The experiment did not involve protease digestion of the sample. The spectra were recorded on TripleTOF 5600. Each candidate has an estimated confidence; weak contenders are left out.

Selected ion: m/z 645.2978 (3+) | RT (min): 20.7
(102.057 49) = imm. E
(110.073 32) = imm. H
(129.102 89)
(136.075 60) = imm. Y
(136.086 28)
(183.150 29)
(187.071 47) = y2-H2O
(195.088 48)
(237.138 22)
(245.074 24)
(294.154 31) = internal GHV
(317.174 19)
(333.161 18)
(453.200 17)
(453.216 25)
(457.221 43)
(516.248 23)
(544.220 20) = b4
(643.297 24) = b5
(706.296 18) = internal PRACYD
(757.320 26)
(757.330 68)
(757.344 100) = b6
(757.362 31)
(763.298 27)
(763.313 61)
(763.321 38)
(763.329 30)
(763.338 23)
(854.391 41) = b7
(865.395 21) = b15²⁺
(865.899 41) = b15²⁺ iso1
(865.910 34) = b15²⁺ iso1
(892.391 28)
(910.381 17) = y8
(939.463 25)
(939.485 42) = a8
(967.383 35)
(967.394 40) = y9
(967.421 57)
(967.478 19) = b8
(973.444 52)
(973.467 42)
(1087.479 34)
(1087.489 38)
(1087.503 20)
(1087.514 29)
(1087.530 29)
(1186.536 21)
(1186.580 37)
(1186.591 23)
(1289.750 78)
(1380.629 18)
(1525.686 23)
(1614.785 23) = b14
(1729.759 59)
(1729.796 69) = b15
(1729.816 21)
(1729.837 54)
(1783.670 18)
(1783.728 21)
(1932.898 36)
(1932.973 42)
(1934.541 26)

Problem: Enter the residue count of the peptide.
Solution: It contains 17 residues.

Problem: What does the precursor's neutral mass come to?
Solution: 1932.872 Da, calculated as (m/z − 1.00728) × 3.

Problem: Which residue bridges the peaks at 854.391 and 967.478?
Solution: Gap 113.087: leucine or isoleucine (L/I), residue mass 113.084.

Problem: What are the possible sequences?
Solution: YWGHVNPIGPRACYDEG, 0.99

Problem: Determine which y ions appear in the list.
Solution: y8 and y9.

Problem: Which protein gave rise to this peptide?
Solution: UDP-glucuronic acid decarboxylase 1 (UXS1, Q8NBZ7), residues 218 to 234.

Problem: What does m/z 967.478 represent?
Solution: m/z 967.478 = b8; the first 8 residues (YWGHVNPI), charge 1+.